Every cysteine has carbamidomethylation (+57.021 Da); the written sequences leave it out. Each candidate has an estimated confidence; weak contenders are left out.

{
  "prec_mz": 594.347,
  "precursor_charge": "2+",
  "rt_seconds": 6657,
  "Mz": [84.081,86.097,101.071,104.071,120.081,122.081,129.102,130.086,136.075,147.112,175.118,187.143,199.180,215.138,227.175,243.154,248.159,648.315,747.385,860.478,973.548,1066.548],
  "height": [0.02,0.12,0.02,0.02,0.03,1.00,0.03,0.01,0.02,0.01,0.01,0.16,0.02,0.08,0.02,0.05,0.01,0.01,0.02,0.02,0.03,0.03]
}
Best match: TILLVEEAATK
Posterior probability: 99%
Modifications: none
Matched intensity: 30%
Cleavages seen: 6 of 10
Neutral mass: 1186.679 Da
Peak labels: imm. K-NH3 at 84.081, imm. L/I at 86.097, y1-H2O at 129.102, y1-NH3 at 130.086, y1 at 147.112, a2 at 187.143, b2 at 215.138, y2 at 248.159, y6 at 648.315, y7 at 747.385, y8 at 860.478, y9 at 973.548

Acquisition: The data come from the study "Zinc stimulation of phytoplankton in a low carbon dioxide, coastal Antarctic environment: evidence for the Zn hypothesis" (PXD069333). Shipboard incubation experiments with natural coastal Antarctic phytoplankton communities tested whether zinc, iron and vitamin B12 limit growth. Seawater was amended with iron, zinc, B12, combinations, or the iron chelator desferrioxamine B, and the biomass was analysed by metaproteomics to detect zinc and iron stress proteins. Conditions of this sample: organism: marine phytoplankton community (marine metagenome); material: seawater particulate biomass on GFF filter; setting: coastal Antarctic surface ocean, shipboard incubation; treatment: iron. Proteins were proteolysed with trypsin. Note that the instrument was Orbitrap Fusion.